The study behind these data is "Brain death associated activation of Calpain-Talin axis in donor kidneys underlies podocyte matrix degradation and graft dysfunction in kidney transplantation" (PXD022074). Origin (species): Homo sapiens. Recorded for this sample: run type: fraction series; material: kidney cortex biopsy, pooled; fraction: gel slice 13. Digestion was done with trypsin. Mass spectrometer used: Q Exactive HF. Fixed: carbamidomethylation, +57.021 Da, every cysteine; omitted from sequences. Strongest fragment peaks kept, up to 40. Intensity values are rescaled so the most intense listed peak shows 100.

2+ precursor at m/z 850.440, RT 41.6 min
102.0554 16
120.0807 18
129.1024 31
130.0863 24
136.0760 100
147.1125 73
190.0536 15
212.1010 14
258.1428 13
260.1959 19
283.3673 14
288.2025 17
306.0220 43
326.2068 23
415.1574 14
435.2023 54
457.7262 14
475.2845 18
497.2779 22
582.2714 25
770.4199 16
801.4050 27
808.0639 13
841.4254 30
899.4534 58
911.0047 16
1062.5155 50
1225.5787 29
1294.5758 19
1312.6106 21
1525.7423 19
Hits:
#1 ENGRVTIEYYSQLK (0.99)
Calculated mass: 1698.8577 Da; Matched intensity: 57%; Cleavages seen: 6 of 13; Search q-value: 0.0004; Source protein: 4-trimethylaminobutyraldehyde dehydrogenase (ALDH9A1, P49189)
Peak assignments: 136.0760 (imm(Y)) | 147.1125 (y1) | 899.4534 (b8) | 1062.5155 (b9) | 129.1024 (y1-H2O) | 841.4254 (p-H2O++) | 1225.5787 (b10) | 801.4050 (y6) | 130.0863 (y1-NH3) | 1312.6106 (b11) | 260.1959 (y2) | 475.2845 (y4) | 102.0554 (a1)